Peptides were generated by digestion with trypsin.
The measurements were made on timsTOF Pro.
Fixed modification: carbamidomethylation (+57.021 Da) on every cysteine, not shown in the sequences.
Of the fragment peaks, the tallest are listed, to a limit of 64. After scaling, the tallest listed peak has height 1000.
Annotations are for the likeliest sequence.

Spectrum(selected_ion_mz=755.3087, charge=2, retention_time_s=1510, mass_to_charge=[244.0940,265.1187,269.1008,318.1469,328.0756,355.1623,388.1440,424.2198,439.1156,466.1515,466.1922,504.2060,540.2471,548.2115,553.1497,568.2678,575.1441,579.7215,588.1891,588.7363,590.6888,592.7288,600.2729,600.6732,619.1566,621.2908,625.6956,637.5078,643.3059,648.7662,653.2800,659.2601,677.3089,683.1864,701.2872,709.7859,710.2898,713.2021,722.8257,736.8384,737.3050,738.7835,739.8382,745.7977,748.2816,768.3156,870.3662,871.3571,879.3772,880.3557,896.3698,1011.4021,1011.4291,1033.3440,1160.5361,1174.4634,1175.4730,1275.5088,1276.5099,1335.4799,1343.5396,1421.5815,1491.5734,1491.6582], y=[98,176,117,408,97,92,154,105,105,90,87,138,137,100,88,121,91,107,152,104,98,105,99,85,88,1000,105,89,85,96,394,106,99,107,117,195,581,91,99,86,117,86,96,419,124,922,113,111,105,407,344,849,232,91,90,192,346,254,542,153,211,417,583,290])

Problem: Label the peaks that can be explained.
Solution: 424.2198: y3; 653.2800: y5; 768.3156: y6; 896.3698: y7; 1011.4021: y8; 1174.4634: y9; 1275.5088: y10; 318.1469: b3-H2O

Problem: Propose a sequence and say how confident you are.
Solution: FSTYDQDNDNYK
Reliability: 99%

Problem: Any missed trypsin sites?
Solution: None.

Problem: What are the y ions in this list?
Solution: y3, y5, y6, y7, y8, y9 and y10.

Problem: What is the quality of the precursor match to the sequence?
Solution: Calculation gives m/z 755.3101, hence an error of -1.8 ppm.